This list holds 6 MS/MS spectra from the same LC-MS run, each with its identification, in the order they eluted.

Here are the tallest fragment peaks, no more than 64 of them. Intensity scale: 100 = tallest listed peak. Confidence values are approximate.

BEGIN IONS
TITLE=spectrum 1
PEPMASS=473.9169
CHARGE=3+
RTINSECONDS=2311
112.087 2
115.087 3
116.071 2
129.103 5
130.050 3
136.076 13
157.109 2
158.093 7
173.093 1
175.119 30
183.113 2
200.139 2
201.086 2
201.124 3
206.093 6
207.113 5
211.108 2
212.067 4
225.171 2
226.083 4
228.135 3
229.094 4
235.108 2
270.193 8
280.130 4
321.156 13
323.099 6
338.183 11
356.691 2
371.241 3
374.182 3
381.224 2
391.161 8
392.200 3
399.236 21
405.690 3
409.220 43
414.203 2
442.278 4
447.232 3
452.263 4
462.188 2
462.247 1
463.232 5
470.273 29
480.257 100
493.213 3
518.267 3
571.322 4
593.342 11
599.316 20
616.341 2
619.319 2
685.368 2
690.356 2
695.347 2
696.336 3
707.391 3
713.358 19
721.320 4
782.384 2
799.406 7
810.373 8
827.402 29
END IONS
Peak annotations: y1 +R = 175.12 | y2 +Y = 338.18 | y3 +A = 409.22 | y4 +A = 480.26 | y5 +L = 593.34 | y6 +N = 707.39 | b2 +RL = 270.19 | b3 +E = 399.24 | b4 +A = 470.27 | b5 +E = 599.32 | b6 +N = 713.36 | b7 +N = 827.40 | b7^2 = 414.20 | y1-18 = 157.11 | y1-17 = 158.09 | y2-17 = 321.16 | y4-18 = 462.25 | y4-17 = 463.23 | y6-17 = 690.36 | b3-18 = 381.22 | b4-18 = 452.26 | b6-18 = 695.35 | b6-17 = 696.34 | b7-17 = 810.37 | b7-17^2 = 405.69 | a3 = 371.24 | a4 = 442.28 | a5 = 571.32 | a6 = 685.37 | a7 = 799.41 | EA-28 internal = 173.09 | NL-28 internal = 200.14 | EA internal = 201.09 | AY-28 internal = 207.11 | NL internal = 228.14 | NN internal = 229.09 | AY internal = 235.11 | imm. R-17 = 112.09 | imm. Y = 136.08
Ranked matches:
* RLEAENNLAAYR	0.99
Share of listed intensity explained: 84%
Observed mass: 1418.729 Da

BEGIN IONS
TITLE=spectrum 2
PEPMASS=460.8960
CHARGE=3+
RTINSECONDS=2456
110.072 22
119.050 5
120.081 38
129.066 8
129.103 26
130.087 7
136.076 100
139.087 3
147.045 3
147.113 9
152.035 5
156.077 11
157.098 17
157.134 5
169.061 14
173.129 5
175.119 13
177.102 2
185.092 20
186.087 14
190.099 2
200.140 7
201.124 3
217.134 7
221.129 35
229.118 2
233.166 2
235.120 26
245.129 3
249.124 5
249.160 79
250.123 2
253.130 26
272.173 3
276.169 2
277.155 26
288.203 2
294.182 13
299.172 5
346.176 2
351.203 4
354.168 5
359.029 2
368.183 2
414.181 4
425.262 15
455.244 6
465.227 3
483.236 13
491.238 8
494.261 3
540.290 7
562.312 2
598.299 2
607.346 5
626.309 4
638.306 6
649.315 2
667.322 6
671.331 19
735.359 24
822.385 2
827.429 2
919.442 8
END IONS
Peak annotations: y1 +H = 156.08 | y2 +P = 253.13 | y4 +TH = 491.24 | y5 +F = 638.31 | y6 +P = 735.36 | y6^2 = 368.18 | y7 +S = 822.39 | y8 +P = 919.44 | b2 +YL = 277.16 | y2-18 = 235.12 | a2 = 249.16 | PS-28 internal = 157.10 | PS internal = 185.09 | GQ internal = 186.09 | PF-28 internal = 217.13 | FT-28 internal = 221.13 | PF internal = 245.13 | FT internal = 249.12 | LGQ internal = 299.17 | PFT internal = 346.18 | PFTH internal = 483.24 | PSPFTH internal = 667.32 | imm. H = 110.07 | imm. F = 120.08 | imm. Y = 136.08
Ranked matches:
* YLGQPSPFTHPH	0.99
Share of listed intensity explained: 69%
Observed mass: 1379.666 Da

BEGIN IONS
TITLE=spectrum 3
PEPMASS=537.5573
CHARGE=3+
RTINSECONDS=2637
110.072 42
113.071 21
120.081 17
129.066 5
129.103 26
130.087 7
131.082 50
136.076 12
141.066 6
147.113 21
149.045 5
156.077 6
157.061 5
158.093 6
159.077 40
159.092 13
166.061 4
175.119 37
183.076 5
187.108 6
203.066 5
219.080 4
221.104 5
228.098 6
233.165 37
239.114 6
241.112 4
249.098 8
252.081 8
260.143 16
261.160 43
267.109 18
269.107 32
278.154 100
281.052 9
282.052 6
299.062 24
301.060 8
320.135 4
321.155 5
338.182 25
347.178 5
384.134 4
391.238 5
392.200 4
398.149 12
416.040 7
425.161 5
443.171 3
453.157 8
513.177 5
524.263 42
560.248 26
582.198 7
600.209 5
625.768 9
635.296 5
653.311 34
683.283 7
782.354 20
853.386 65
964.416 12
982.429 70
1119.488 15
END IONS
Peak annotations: y1 +R = 175.12 | y2 +Y = 338.18 | y3 +W = 524.26 | y4 +E = 653.31 | y5 +E = 782.35 | y6 +A = 853.39 | y7 +E = 982.43 | y8 +H = 1119.49 | y8^2 = 560.25 | y9^2 +M = 625.77 | y10^2 +N[Deamidated] = 683.28 | b2 +AS = 159.08 | y1-17 = 158.09 | y2-17 = 321.16 | y4-18 = 635.30 | y7-18 = 964.42 | b2-18 = 141.07 | b3-18 = 228.10 | a2 = 131.08 | SN[Deamidated] internal = 203.07 | HE-28 internal = 239.11 | MH-28 internal = 241.11 | HE-18 internal = 249.10 | HE internal = 267.11 | MH internal = 269.11 | N[Deamidated]MH internal = 384.13 | MHE internal = 398.15 | N[Deamidated]MHE internal = 513.18 | imm. H = 110.07 | imm. Y = 136.08 | imm. W = 159.09
Ranked matches:
* ASSN[Deamidated]MHEAEEWYR	0.99
Share of listed intensity explained: 59%
Observed mass: 1609.650 Da

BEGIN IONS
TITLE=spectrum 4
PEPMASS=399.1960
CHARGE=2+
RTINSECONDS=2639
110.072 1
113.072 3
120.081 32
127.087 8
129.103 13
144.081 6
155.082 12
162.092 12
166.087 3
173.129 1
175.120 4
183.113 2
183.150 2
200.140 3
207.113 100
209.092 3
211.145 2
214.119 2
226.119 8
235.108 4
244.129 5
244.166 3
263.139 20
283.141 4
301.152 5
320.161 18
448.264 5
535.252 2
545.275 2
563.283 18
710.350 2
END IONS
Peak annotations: y1 +F = 166.09 | y2 +P = 263.14 | y3 +G = 320.16 | y5 +DK = 563.28 | y6 +F = 710.35 | b2 +SF = 235.11 | b5 +DKG = 535.25 | y5-18 = 545.28 | a2 = 207.11 | GP-28 internal = 127.09 | GP internal = 155.08 | DK internal = 244.13 | DKG internal = 301.15 | imm. F = 120.08
Ranked matches:
* SFDKGPF	0.99
Share of listed intensity explained: 76%
Observed mass: 796.377 Da

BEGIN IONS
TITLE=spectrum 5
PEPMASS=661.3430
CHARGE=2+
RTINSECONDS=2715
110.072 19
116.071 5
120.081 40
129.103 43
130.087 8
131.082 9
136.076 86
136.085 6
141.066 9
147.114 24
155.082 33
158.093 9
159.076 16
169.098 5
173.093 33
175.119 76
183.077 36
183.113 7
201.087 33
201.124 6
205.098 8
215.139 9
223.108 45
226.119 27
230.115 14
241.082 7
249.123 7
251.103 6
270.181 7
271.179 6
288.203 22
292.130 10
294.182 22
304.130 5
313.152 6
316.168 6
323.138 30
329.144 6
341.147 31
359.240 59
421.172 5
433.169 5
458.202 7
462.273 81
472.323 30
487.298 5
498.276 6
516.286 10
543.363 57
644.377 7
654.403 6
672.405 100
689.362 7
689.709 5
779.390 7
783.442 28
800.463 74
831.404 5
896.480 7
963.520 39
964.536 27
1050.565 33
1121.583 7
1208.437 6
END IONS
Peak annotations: y2 +RL = 288.20 | y3 +A = 359.24 | y4 +L = 472.32 | y5 +A = 543.36 | y6 +E = 672.41 | y7 +Q = 800.46 | y8 +Y = 963.52 | y9 +S = 1050.57 | y10 +A = 1121.58 | b2 +EA = 201.09 | y2-17 = 271.18 | y7-17 = 783.44 | b2-18 = 183.08 | b4-18 = 341.15 | a2 = 173.09 | AS-28 internal = 131.08 | AS-18 internal = 141.07 | AS internal = 159.08 | SY-28 internal = 223.11 | AAS internal = 230.12 | SY internal = 251.10 | YQ internal = 292.13 | QEA internal = 329.14 | YQE internal = 421.17 | imm. Y = 136.08
Ranked matches:
* EAASYQEALARL	0.99
Share of listed intensity explained: 57%
Observed mass: 1320.671 Da

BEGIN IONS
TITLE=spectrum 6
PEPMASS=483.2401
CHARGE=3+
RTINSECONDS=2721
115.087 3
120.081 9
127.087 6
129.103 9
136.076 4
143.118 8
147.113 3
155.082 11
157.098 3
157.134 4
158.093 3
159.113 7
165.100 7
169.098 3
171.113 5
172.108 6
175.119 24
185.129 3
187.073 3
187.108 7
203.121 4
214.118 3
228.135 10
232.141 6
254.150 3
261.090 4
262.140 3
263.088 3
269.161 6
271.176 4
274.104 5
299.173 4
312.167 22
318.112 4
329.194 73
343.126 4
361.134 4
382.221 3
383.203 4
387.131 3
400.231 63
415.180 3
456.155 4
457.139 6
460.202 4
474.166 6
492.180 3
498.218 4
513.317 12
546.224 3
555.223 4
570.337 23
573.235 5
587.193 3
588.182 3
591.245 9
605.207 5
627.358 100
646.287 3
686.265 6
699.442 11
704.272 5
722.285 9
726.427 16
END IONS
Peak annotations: y1 +R = 175.12 | y2 +G = 232.14 | y3 +P = 329.19 | y3^2 = 165.10 | y4 +A = 400.23 | y5 +L = 513.32 | y6 +G = 570.34 | y7 +G = 627.36 | y8 +V = 726.43 | b2 +VS = 187.11 | b5 +SGE = 460.20 | b6 +M = 591.25 | b7 +M = 722.29 | y1-17 = 158.09 | y3-17 = 312.17 | y4-18 = 382.22 | y4-17 = 383.20 | b2-18 = 169.10 | b6-18 = 573.24 | b7-18 = 704.27 | a2 = 159.11 | PG-28 internal = 127.09 | VG-28 internal = 129.10 | GL-28 internal = 143.12 | PG internal = 155.08 | VG internal = 157.10 | LA-28 internal = 157.13 | GL internal = 171.11 | LA internal = 185.13 | GE internal = 187.07 | VGG internal = 214.12 | GGL internal = 228.14 | EM internal = 261.09 | MM internal = 263.09 | SGE internal = 274.10 | GGLA internal = 299.17 | GEM internal = 318.11 | SSGE internal = 361.13
Ranked matches:
* VSSGEMMVGGLAPGR	0.99
Share of listed intensity explained: 81%
Observed mass: 1446.698 Da

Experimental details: Taxonomy: Homo sapiens. Precursor fragmentation: HCD.